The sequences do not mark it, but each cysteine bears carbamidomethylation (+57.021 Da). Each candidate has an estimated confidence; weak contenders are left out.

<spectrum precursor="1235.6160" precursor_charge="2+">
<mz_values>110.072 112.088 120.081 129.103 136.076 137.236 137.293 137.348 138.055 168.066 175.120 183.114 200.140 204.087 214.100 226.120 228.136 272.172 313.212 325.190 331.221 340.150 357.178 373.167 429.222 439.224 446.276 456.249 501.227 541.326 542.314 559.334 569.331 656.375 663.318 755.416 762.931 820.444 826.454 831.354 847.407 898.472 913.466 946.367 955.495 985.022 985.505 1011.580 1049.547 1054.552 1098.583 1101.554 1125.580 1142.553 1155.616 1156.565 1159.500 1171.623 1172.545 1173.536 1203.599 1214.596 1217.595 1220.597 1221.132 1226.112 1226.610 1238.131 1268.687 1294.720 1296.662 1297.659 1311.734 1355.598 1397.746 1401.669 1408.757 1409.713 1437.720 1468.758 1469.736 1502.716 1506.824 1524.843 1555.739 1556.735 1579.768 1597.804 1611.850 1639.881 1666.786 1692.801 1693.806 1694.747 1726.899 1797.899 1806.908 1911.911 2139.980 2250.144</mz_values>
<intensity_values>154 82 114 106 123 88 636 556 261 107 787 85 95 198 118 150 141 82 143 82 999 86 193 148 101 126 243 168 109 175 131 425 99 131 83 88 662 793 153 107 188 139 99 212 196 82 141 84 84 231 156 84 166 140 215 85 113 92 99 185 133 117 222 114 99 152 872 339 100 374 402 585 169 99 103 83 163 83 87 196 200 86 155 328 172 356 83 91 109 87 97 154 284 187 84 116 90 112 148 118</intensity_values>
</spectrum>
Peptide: WWQSQN(deam)DVNPVSLQLDLDRR
Probability correct: 0.98
Alternatives: none in contention
Mods: deamidation on N6
Molecular formula: C108H164N32O35
Theoretical neutral mass: 2469.2037 Da
Precursor mass error: +5.6 ppm
Share of listed intensity explained: 44%
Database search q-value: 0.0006
Organism: Homo sapiens
Measured neutral mass: 2469.217 Da
Order not shown by the fragments: S4-N6, V8-N9, P10-V11, S12-L13, Q14-D16, L17-D18
Explained peaks: imm(R-NH3) at 112.09, y1 at 175.12, y2-H2O at 313.21, y2 at 331.22, QLD internal at 357.18, b2 at 373.17, y3-NH3 at 429.22, b3 at 501.23, y4-H2O at 541.33, y4-NH3 at 542.31, y4 at 559.33, y11++ at 656.38, y13++ at 762.93, y14++ at 820.44, b6 at 831.35, y7-NH3 at 898.47, b7 at 946.37, y17++ at 985.51, y18++ at 1049.55, y9-NH3 at 1098.58, y19++ at 1142.55, b9 at 1159.50, p-H2O++ at 1226.61, y11-NH3 at 1294.72, y11 at 1311.73, b11 at 1355.60, y12-NH3 at 1408.76, y13-H2O at 1506.82, y13 at 1524.84, b13 at 1555.74, y14 at 1639.88, b16 at 1911.91, b18 at 2139.98

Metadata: Biological source: Homo sapiens. Conditions of this sample: material: integrin adhesion complexes from keratinocytes; time: 72 h culture; extract: DTBP-crosslinked integrin adhesion complex isolation, in-gel trypsin digestion. Proteolysis was carried out with trypsin. The instrument in this experiment was Q Exactive HF.